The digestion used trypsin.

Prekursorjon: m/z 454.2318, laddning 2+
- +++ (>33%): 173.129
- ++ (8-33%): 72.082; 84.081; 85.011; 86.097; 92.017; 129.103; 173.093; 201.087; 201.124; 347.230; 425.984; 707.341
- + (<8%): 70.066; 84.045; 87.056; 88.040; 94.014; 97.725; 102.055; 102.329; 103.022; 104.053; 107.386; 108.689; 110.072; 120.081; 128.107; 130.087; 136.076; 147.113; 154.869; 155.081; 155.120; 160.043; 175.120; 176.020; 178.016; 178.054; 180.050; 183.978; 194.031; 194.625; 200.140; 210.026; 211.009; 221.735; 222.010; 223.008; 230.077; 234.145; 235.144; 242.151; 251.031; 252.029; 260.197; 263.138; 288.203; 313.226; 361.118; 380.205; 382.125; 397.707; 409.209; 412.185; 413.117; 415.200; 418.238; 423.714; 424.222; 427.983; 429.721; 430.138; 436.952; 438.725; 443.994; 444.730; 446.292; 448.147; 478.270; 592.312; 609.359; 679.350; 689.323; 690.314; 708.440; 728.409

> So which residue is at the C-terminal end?
K, lysine.

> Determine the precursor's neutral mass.
906.449 Da, where the mass equals 2 times (m/z − 1.00728).

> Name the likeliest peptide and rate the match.
SLDNMSLK
Probability: 99%

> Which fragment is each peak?
147.113	y_1
260.197	y_2
347.230	y_3
478.270	y_4
592.312	y_5
707.341	y_6
201.124	b_2
129.103	y_1-H2O
130.087	y_1-NH3
689.323	y_6-H2O
690.314	y_6-NH3
412.185	b_4-H2O
173.129	a_2
230.077	internal DN
361.118	internal DNM
448.147	internal DNMS
84.081	imm. K-NH3
86.097	imm. L/I
87.056	imm. N
88.040	imm. D
104.053	imm. M

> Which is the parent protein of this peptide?
DNA-binding protein (NCTC7878_01973, A0A166J4N5), residues 38 to 45 (other genes whose proteins hold it: 9).